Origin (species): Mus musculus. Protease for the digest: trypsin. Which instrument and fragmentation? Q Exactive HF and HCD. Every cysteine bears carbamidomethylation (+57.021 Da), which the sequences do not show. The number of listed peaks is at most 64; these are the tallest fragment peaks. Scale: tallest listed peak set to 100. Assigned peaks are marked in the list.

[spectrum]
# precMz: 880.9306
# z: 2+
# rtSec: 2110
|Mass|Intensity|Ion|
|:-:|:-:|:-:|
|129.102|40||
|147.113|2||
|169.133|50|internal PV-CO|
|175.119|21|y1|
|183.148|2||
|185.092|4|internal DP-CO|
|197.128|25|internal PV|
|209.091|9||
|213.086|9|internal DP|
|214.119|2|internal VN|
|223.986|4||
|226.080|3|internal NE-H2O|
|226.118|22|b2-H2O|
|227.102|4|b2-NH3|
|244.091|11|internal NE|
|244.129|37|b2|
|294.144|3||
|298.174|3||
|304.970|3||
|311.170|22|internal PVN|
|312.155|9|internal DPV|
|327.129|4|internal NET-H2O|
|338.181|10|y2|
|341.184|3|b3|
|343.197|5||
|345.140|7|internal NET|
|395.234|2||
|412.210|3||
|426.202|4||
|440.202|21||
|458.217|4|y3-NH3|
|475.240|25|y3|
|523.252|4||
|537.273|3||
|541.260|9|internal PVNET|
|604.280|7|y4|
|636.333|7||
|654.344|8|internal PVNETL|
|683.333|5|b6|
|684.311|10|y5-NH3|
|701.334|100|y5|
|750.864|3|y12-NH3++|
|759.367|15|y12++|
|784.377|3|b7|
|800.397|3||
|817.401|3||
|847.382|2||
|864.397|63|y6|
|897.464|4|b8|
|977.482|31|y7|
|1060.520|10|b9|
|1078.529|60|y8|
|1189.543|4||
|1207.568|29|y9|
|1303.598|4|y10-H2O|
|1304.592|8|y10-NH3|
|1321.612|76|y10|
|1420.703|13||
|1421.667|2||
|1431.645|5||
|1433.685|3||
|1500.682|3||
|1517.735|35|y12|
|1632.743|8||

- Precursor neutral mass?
  First m/z − 1.00728, then × 2: 1759.847 Da.

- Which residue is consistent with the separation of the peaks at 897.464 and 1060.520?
  The two peaks differ by 163.056; this matches tyrosine (Y), residue mass 163.063.

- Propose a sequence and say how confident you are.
  KDPVNETLYPEHYR (0.99)

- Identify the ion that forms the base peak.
  At m/z 701.334: y5, corresponding to the last 5 residues (PEHYR), charge 1+.